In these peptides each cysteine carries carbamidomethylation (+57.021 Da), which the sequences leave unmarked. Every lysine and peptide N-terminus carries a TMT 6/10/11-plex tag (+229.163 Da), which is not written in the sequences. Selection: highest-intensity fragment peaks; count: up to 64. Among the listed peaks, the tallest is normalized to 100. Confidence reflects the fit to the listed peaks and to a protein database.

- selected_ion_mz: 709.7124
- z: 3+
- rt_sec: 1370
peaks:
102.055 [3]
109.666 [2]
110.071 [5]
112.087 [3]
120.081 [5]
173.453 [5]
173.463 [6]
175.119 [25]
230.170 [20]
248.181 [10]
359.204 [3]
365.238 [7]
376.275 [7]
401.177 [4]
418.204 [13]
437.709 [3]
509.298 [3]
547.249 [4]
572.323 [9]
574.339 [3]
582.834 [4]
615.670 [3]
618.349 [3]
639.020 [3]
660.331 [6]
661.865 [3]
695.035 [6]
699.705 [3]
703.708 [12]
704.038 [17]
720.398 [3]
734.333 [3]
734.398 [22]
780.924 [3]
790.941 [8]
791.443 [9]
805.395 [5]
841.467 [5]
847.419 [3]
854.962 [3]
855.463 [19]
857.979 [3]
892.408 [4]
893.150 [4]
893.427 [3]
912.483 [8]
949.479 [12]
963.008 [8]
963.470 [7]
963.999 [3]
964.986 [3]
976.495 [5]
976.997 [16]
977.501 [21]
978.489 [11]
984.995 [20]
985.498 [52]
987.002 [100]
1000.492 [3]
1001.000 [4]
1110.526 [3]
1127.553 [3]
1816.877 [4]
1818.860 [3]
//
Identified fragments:
y1: 175.119
y3: 418.204
y4: 547.249
y5: 660.331
y6++: 509.298
y7++: 582.834
y8++: 618.349
y9++: 661.865
b5: 805.395
b7: 963.470
b8: 1110.526
b9++: 734.398
b10++: 790.941
b11++: 855.463
b12++: 912.483
b13++: 976.997
y3-NH3: 401.177
p-H2O+++: 703.708
p-NH3+++: 704.038
imm E: 102.055
imm R-NH3: 112.087
imm F: 120.081
whole tag: 230.170
b10++ isotope: 791.443
b13++ isotope: 977.501
Leading candidate: Q[Ammonia-loss]TAEYSAFKLENER - medium
Measured neutral mass: 2126.115 Da

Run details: Origin (species): Homo sapiens. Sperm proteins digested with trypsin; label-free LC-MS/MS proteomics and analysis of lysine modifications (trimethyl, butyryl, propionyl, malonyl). Experimental condition: material: sperm from semen; clinical group: normal. Enzyme: trypsin. Measured on Orbitrap Fusion (HCD).